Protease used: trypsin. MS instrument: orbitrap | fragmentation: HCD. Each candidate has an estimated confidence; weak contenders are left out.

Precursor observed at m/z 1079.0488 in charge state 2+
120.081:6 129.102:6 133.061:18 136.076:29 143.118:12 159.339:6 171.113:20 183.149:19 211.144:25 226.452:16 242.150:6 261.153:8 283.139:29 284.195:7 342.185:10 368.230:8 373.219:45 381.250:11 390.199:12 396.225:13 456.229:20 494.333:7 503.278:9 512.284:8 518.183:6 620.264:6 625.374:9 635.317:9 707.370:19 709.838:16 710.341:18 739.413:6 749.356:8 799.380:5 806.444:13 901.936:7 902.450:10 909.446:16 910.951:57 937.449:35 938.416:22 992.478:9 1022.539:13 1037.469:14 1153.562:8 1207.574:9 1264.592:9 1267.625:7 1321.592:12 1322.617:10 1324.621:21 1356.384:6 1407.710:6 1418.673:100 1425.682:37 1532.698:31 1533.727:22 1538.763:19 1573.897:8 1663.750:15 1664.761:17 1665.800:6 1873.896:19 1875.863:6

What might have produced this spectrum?
- AVLPIMNPGGGIVGMDFDPTR - 99%

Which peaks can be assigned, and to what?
{"y14": 1418.673, "y3": 373.219, "y18^2": 937.449, "y15": 1532.698, "b2": 171.113, "PIMN internal": 456.229, "y18": 1873.896, "y14^2 isotope": 710.341, "y16 isotope": 1664.761, "y14^2": 709.838, "y16": 1663.750, "y9": 1037.469, "a2": 143.118, "b4": 381.250, "PIM internal": 342.185, "y5": 635.317, "y12": 1264.592, "y11": 1207.574, "b6": 625.374, "b5": 494.333, "b3": 284.195, "b7": 739.413, "immonium F": 120.081}

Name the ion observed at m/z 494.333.
m/z 494.333 is b5: the first 5 residues (AVLPI), charge 1+.